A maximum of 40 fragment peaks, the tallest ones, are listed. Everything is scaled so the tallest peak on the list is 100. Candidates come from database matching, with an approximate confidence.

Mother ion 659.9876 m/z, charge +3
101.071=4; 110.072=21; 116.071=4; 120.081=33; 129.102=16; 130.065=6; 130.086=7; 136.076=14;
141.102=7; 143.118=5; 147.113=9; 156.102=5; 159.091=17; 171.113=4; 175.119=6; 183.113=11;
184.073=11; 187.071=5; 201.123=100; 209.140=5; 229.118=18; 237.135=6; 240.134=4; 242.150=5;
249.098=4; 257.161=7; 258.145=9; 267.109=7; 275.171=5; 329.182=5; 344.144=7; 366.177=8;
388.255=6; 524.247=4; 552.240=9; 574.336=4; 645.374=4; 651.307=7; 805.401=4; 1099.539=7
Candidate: DLDAVEHVFFC[Carbamidomethyl]AWLQK, 0.99
Molecular formula: C92H132N22O25S; Calculated monoisotopic mass: 1976.9455 Da; Share of listed intensity explained: 78%; Backbone bonds with an ion: 9 of 15; Source protein: NAD dependent epimerase/dehydratase (NCU00884, Q7SFE7); Residues: 70-85; Taxon: Neurospora crassa; Precursor neutral mass: 1976.941 Da; Order not fixed by the main ion series: D1-L2, A4-V8
Annotation:
a2	201.123
Imm-F	120.081
Imm-H	110.072
b2	229.118
Imm-W	159.091
y1-H2O	129.102
y2-NH3	258.145
y1	147.113
VEH internal	366.177
y1-NH3	130.086
y8	1099.539
y2-H2O	257.161
b3	344.144
EH internal	267.109
y3	388.255
HV internal	237.135
DA internal	187.071
AV-CO internal	143.118
y2	275.171
HV-CO internal	209.140
LQ internal	242.150
Imm-Q	101.071
AV internal	171.113
y6	805.401
EH-H2O internal	249.098
y4	574.336
y5	645.374

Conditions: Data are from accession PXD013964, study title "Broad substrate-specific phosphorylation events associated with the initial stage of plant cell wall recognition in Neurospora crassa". The material is from Neurospora crassa. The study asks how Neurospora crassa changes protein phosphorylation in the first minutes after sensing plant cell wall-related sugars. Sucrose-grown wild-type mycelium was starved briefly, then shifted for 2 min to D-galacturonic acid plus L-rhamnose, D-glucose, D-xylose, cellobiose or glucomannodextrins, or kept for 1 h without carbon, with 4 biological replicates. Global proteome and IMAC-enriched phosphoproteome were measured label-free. The sample: strain: FGSC 2489; genotype: wild type; medium: Vogel's salts, pre-grown on 2% sucrose; treatment: glucomannodextrins; dose: 2 mM; time: 2 minute. Protein digestion was performed with trypsin. For these measurements the instrument was Q Exactive.